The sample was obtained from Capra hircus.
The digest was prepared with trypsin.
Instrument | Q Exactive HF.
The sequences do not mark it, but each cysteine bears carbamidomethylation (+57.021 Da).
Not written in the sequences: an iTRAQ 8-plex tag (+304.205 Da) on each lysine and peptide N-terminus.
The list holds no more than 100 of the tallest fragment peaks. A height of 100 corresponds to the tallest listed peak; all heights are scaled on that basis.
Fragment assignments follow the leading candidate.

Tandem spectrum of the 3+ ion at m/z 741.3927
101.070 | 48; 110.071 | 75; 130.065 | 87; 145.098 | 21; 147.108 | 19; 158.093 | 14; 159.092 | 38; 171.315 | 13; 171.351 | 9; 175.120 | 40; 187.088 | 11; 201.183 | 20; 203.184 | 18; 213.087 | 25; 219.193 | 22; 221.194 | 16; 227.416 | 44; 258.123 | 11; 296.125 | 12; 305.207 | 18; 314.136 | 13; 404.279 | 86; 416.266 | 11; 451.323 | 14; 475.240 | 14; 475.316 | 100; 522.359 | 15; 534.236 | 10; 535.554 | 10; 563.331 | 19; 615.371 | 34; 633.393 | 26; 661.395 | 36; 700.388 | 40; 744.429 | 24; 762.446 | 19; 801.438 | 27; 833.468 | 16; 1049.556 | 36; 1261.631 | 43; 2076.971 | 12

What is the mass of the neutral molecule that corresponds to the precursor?
Result 2221.156 Da; calc: (m/z − 1.00728) × 3.

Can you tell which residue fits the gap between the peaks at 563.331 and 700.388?
Gap 137.057: histidine (H), residue mass 137.059.

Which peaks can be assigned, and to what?
175.120 [y1], 416.266 [y3], 563.331 [y4], 700.388 [y5], 801.438 [y6], 1049.556 [y8], 1261.631 [y10], 404.279 [b1], 475.316 [b2], 661.395 [b3], 762.446 [b4], 833.468 [b5], 158.093 [y1-NH3], 744.429 [b4-H2O], 633.393 [a3], 213.087 [int. PD], 258.123 [int. AW], 296.125 [int. PDT-H2O], 314.136 [int. PDT], 101.070 [imm. Q], 110.071 [imm. H], 159.092 [imm. W]

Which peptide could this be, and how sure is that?
VAWTAQPDTFTHFQLR 0.99

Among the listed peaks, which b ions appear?
b1, b2, b3, b4 and b5.

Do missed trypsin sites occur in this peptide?
The peptide contains none.

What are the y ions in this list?
y1, y3, y4, y5, y6, y8 and y10.

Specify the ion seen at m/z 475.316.
You are looking at b2 at m/z 475.316, which corresponds to the first 2 residues (VA), charge 1+.